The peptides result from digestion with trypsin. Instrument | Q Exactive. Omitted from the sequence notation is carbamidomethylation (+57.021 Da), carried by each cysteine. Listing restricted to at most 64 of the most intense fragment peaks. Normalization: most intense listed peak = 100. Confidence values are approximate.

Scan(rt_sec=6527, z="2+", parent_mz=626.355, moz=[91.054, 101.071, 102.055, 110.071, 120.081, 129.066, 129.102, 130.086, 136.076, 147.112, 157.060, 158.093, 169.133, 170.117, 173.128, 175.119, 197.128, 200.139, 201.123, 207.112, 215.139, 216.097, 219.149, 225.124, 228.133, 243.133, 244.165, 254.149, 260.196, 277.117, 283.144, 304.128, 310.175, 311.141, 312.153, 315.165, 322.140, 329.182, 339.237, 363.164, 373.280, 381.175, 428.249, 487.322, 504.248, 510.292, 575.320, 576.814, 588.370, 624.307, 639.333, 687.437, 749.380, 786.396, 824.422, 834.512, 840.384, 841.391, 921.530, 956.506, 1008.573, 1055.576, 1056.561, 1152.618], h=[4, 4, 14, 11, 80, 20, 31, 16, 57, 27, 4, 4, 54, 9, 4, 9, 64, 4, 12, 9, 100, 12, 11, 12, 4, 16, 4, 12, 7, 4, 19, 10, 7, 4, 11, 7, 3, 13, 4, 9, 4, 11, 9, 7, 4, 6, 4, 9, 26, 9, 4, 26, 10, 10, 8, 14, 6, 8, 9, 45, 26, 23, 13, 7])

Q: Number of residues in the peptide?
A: Residues: 11.

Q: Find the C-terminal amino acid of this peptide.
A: It is lysine (K).

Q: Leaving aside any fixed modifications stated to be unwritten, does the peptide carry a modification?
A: No, none.

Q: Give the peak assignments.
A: 102.055 -> immonium E, 120.081 -> immonium F, 129.102 -> y1-H2O, 130.086 -> y1-NH3, 136.076 -> immonium Y, 147.112 -> y1, 169.133 -> a2, 173.128 -> int. SL-CO, 197.128 -> b2, 201.123 -> int. SL, 254.149 -> int. PVG, 277.117 -> int. FE, 310.175 -> y2, 510.292 -> y4, 576.814 -> y10²⁺, 639.333 -> y5, 786.396 -> y6, 956.506 -> y8, 1055.576 -> y9, 1152.618 -> y10

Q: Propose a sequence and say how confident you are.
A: VPVGLFESLYK (prob. 98%)
Looks chimeric with: EISSFVTNIIK (2+), giving 243.133 -> b2, 260.196 -> y2, 373.280 -> y3, 487.322 -> y4, 588.370 -> y5, 687.437 -> y6, 1008.573 -> y9